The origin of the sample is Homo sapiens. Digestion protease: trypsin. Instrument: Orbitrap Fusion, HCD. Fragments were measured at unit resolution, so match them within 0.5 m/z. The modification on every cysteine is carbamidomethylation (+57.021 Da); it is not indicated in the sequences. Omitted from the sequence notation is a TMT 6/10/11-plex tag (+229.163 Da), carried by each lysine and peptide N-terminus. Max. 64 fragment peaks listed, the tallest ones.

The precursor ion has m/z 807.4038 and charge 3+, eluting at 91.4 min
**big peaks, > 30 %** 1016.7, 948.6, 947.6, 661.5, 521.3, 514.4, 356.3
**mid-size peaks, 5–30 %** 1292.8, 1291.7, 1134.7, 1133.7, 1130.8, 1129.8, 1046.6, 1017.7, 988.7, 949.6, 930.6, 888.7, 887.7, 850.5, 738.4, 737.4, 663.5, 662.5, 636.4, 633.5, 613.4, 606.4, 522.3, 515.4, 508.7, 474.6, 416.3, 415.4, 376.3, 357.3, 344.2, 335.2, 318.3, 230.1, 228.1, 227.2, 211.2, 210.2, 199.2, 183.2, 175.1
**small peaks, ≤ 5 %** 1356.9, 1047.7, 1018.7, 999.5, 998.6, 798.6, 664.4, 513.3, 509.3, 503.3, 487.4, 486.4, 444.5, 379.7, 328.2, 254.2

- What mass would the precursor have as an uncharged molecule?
  Applying (m/z − 1.00728) × 3 yields 2419.190 Da.

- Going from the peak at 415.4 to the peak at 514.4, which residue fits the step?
  The residue matching the gap of 99.0 is valine (V), residue mass 99.1.

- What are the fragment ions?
  y1 = 175.1, y2-NH3 = 318.3, y2 = 335.2, b1 = 344.2, b2 = 415.4, b2 M+1 = 416.3, y4-H2O = 503.3, b3 = 514.4, b3 M+1 = 515.4, y4 = 521.3, y4 M+1 = 522.3, y5 = 636.4, b4 = 661.5, b4 M+1 = 662.5, y6 = 737.4, y6 M+1 = 738.4, y7 = 850.5, b6 = 887.7, b6 M+1 = 888.7, y8-NH3 = 930.6, y8 = 947.6, y8 M+1 = 948.6, b7-H2O = 998.6, b7 = 1016.7, b7 M+1 = 1017.7, y9 = 1046.6, y9 M+1 = 1047.7, b8 = 1129.8, b8 M+1 = 1130.8, y10 = 1133.7, y10 M+1 = 1134.7, y12 = 1291.7, y12 M+1 = 1292.8, b11-H2O = 1356.9

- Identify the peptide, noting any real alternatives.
  NAVFPEELGTSVPLTDGECR (almost certain)

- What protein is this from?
  PH-interacting protein (PHIP, Q8WWQ0), residues 1126 to 1145.